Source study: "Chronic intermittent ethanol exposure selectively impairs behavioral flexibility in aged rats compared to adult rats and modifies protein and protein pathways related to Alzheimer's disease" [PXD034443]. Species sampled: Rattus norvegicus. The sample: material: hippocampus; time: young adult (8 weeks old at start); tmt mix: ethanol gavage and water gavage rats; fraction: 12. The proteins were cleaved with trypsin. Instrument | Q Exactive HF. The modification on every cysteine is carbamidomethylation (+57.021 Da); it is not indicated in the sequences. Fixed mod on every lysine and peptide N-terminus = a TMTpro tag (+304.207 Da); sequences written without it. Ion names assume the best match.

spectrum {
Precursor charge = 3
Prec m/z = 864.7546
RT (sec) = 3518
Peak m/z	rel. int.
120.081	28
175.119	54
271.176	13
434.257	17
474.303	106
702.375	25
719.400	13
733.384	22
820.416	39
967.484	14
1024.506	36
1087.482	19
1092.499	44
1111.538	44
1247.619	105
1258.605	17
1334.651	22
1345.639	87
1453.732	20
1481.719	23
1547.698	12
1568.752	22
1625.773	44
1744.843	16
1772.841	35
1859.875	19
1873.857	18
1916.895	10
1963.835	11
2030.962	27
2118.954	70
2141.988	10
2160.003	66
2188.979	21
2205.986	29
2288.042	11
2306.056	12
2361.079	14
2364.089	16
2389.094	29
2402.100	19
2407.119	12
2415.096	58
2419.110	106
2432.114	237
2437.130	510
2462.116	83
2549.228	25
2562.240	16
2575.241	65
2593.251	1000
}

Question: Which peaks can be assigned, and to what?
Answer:
120.081: imm. F
175.119: y(1)
271.176: y(2)-17
434.257: b(1)
474.303: y(4)
702.375: b(3)-17
719.400: b(3)
733.384: y(7)
820.416: y(8)
967.484: y(9)
1024.506: y(10)
1111.538: y(11)
1247.619: b(8)
1258.605: y(12)
1334.651: b(9)
1345.639: y(13)
1453.732: a(10)
1481.719: b(10)
1547.698: y(15)
1568.752: b(11)
1625.773: b(12)
1744.843: a(13)
1772.841: b(13)
1859.875: b(14)
1873.857: y(18)
1916.895: b(15)
2118.954: b(17)
2141.988: y(20)-17
2205.986: b(18)
2288.042: b(19)-17

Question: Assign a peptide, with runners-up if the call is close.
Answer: EERPTQSDSFSGFSGSDSVLR
Confidence in the match: firm, 99%
Alternative assignments: -

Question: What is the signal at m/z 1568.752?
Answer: m/z 1568.752 is labelled b(11), which refers to the first 11 residues (EERPTQSDSFS), charge 1+.